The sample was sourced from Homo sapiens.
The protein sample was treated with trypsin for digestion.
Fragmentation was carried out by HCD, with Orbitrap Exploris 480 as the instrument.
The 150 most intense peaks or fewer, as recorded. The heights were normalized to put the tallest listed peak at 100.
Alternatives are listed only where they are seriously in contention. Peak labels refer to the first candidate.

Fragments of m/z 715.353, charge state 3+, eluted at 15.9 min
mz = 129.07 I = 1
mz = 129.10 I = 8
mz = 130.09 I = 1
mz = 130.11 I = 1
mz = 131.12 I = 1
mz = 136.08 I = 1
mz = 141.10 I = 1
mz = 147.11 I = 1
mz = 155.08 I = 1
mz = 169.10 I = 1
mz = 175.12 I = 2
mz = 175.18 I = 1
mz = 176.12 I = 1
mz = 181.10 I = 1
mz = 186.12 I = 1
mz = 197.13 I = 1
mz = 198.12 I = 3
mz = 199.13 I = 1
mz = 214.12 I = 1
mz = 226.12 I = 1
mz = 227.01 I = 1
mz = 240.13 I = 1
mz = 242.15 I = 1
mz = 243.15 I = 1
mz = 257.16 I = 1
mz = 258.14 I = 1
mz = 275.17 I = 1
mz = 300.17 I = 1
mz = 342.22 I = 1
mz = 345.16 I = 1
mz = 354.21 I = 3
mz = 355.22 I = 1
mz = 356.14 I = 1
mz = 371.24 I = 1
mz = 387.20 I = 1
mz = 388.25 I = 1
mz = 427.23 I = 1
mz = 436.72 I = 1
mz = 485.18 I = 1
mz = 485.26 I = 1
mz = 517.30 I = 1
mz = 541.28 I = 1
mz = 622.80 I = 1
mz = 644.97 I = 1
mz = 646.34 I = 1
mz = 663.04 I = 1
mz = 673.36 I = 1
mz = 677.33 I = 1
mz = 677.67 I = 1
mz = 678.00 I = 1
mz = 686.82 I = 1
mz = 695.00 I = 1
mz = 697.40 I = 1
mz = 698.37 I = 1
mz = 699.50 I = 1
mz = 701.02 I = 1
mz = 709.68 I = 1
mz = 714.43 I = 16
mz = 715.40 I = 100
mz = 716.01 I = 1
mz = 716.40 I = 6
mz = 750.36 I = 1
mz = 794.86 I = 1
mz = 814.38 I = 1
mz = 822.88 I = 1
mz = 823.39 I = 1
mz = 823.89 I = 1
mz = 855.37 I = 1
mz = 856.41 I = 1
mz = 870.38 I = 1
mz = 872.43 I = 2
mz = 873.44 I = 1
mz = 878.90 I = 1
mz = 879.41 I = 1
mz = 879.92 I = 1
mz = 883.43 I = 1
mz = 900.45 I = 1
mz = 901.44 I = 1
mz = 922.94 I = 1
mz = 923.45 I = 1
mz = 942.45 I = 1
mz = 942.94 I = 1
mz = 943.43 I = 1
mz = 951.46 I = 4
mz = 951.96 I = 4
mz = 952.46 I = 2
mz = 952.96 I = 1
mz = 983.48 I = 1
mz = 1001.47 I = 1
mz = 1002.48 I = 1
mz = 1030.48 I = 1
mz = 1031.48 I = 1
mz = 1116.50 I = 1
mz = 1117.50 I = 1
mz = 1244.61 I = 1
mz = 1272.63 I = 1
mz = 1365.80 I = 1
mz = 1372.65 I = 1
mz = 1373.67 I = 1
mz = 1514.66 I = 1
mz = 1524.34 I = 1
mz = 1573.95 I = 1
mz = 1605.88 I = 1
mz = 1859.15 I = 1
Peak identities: y1+ +K 147.11, y2+ +Q 275.17, y3+ +L 388.25, y4+ +E 517.30, y5+ +E 646.34, y7+ +PE 872.43, y7++ 436.72, y8+ +E 1001.47, y9+ +D 1116.50, y10+ +K 1244.61, y10++ 622.80, y12+ +GA 1372.65, y12++ 686.82, y15++ +GSQ 822.88, y16++ +L 879.41, y17++ +S 922.94, y18++ +G 951.46, b2+ +GK(cam) 243.15, b3+ +G 300.17, b4+ +S 387.20, b10+ 900.45, b13+ +KDE 1272.63, b16++ +PEE 814.38, b17++ +E 878.90, y1-H2O+ 129.10, y1-NH3+ 130.09, y2-H2O+ 257.16, y2-NH3+ 258.14, y8-H2O+ 983.48, y18-H2O++ 942.45, b2-NH3+ 226.12, b10-NH3+ 883.43, b17-NH3++ 870.38, precursor-NH3+++ 709.68, internal-EPE 356.14, y1-H2O+ isotope 130.11, y15++ isotope 823.39, y15++ 2nd isotope 823.89, y7+ isotope 873.44, y16++ isotope 879.92, b10+ isotope 901.44, y17++ isotope 923.45, y18++ isotope 951.96, y18++ 2nd isotope 952.46, y18++ 3rd isotope 952.96, y8+ isotope 1002.48, y9+ isotope 1117.50
Peptide: GK(cam)GSLGSQGAKDEPEEELQK
ID confidence: 0.60
Also possible: (cam)-GKGSLGSQGAKDEPEEELQK 0.15
The fragments leave the site open.